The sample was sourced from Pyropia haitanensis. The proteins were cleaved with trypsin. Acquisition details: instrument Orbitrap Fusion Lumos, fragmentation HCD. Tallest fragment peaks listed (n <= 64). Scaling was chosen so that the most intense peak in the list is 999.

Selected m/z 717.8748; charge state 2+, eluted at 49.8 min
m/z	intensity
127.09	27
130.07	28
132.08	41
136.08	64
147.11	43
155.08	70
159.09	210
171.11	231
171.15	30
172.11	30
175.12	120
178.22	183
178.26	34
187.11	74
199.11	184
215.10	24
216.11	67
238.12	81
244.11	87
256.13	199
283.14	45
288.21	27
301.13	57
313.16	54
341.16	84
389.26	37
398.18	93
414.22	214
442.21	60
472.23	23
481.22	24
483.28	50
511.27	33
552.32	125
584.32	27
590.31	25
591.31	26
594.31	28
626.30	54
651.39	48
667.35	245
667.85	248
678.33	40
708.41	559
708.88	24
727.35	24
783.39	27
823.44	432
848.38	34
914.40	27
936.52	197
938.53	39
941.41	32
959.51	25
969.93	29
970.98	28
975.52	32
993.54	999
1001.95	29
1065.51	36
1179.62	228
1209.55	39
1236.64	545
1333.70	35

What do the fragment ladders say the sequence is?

From precursor m/z 717.8748 and charge 2+, the neutral mass comes to 1433.735 Da.

The y ions, taken from the C-terminus, build up from water plus a proton (19.018):
y1 175.12: +156.10 = R
y2 288.21: +113.09 = L/I
y3 389.26: +101.05 = T
y4 552.32: +163.06 = Y
y5 651.39: +99.07 = V
y6 708.41: +57.02 = G
y7 823.44: +115.03 = D
y8 936.52: +113.08 = L/I
y9 993.54: +57.02 = G
y10 1179.62: +186.08 = W
y11 1236.64: +57.02 = G
y12 1333.70: +97.06 = P
Delta (MH+ - last y): 101.04 = T

b ions, from the N-terminus, starting at a proton (1.007):
b2 199.11: +198.10 = a gap that could be P + T
b3 256.13: +57.02 = G
b4 442.21: +186.08 = W
b ion 727.35: +285.14 = a gap that could be E + R, or V + W

The assignment is TPGWGLDGVYTLR, and calculation gives its mass as 1433.730 Da. These steps cannot tell L from I.

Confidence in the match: very high
Fragment matches:
127.09,int PG-CO
136.08,imm Y
155.08,int PG
159.09,imm W
171.11,a2
175.12,y1
199.11,b2
216.11,int GW-CO
238.12,b3-H2O
244.11,int GW
256.13,b3
288.21,y2
301.13,int GWG
341.16,int PGW
389.26,y3
398.18,int PGWG
414.22,a4
442.21,b4
552.32,y4
590.31,y10 2+
594.31,b6-H2O
626.30,int PGWGLD
651.39,y5
667.35,y12 2+
667.85,y12 2+ isotope
708.41,y6
708.88,prec-H2O 2+
727.35,b7
823.44,y7
936.52,y8
993.54,y9
1179.62,y10
1236.64,y11
1333.70,y12